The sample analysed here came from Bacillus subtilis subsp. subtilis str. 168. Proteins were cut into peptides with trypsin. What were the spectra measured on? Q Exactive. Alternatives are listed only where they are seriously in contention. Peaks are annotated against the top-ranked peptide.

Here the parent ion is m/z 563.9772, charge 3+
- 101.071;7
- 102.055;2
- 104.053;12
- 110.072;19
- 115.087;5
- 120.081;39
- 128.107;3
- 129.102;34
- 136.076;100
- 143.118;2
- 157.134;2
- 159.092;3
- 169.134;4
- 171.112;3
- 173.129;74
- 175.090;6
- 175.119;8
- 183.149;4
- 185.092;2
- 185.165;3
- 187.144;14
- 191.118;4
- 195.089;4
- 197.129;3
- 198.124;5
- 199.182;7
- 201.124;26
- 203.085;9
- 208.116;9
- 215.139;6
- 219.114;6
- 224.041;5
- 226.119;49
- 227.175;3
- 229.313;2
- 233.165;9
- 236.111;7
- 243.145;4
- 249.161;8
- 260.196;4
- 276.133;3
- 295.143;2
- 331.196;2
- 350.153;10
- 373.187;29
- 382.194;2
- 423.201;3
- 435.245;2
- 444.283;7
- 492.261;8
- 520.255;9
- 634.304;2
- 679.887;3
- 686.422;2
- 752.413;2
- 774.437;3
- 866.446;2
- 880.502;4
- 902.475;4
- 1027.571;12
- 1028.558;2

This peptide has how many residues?
15 amino acid residues.

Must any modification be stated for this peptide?
Modifications to report: none.

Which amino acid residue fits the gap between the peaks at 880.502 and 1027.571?
The separation is 147.069, consistent with phenylalanine (F) at residue mass 147.068.

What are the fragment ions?
104.05 → Imm-M
110.07 → Imm-H
120.08 → Imm-F
129.10 → y1-18
173.13 → a2
201.12 → b2
260.20 → y2
350.15 → internal MAF
444.28 → y4
679.89 → y12^2
686.42 → y6
880.50 → y8
1027.57 → y9

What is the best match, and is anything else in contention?
SLMAFIFGHNKPSLK, firm, 99%

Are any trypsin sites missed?
Missed cleavages: none.